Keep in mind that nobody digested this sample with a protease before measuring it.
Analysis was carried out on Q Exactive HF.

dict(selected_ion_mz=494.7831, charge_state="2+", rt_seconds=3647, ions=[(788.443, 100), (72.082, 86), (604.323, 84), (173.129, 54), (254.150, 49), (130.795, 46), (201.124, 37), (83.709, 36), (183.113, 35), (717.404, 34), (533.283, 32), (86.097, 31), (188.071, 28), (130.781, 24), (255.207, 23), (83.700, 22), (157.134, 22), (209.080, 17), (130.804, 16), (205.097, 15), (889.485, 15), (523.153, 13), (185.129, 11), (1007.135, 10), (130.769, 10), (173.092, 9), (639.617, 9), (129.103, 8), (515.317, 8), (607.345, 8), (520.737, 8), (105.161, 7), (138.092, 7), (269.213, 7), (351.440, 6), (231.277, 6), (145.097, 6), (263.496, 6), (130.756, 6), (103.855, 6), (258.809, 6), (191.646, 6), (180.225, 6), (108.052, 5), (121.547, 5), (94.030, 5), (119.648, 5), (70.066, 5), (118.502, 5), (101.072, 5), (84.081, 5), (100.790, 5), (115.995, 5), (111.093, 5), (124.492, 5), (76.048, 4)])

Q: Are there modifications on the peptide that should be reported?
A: The answer is no.

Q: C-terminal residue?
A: Tryptophan [W].

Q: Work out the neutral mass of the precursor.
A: 987.552 Da, i.e. (m/z − 1.00728) × 2.

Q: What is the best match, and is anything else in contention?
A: VTALAARTW
Match confidence: firm

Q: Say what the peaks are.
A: 72.082 = imm. V | 86.097 = imm. L/I | 145.097 = int(TA-CO) | 157.134 = int(AL-CO) | 173.092 = int(TA) | 173.129 = a2+ | 183.113 = b2-H2O+ | 185.129 = int(AL) | 201.124 = b2+ | 205.097 = y1+ | 254.150 = b3-H2O+ | 533.283 = y4+ | 604.323 = y5+ | 717.404 = y6+ | 788.443 = y7+ | 889.485 = y8+

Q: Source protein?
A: ATPase inhibitor, mitochondrial (ATP5IF1, Q9UII2), residues 3 to 11.

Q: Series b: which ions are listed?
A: b2.

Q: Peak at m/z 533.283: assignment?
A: The signal at m/z 533.283 corresponds to y4+, namely the last 4 residues (ARTW), charge 1+.